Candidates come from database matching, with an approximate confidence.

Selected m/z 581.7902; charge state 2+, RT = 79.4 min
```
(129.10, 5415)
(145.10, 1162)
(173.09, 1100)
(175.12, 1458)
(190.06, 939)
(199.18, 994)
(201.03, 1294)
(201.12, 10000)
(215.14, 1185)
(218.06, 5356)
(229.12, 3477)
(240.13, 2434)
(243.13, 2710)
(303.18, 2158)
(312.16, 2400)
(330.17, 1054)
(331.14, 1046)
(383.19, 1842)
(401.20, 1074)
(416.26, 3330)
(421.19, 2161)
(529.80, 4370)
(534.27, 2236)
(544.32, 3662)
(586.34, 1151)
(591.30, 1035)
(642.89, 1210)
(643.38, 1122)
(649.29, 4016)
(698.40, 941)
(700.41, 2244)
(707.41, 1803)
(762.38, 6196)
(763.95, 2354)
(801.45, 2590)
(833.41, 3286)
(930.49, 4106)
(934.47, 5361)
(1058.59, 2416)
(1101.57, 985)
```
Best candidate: DITALDLGC(cam)GK
Match probability: 99%
Theoretical neutral mass: 1161.5700 Da
Precursor mass error: -3.5 ppm
Matched intensity: 50%
Cleavages seen: 6 of 10
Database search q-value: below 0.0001
Order not shown by the fragments: D1-I2, G8-K11
Fragment matches:
m/z 129.10: y1-18
m/z 145.10: TA-28 internal
m/z 173.09: TA internal
m/z 201.12: a2
m/z 215.14: IT internal
m/z 229.12: b2
m/z 312.16: b3-18
m/z 330.17: b3
m/z 383.19: b4-18
m/z 401.20: b4
m/z 421.19: y4
m/z 534.27: y5
m/z 649.29: y6
m/z 762.38: y7
m/z 833.41: y8
m/z 934.47: y9
Further peaks fit a co-eluting peptide: GC(cam)LELIKETGVQIAGR (3+, m/z 581.98): y1 175.12, b2 218.06, y3 303.18, b3 331.14, y4 416.26, y5 544.32, y7 700.41, y8 801.45, y9 930.49, y10 1058.59

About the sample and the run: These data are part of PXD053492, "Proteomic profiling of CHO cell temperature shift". This one is from Cricetulus griseus. Sample details: strain: CHO-K1 (monoclonal antibody producing); material: cells; medium: SFM-II; treatment: 37 °C (no shift). Protease for the digest: trypsin. The spectra come from Orbitrap Eclipse, and fragmentation was by HCD.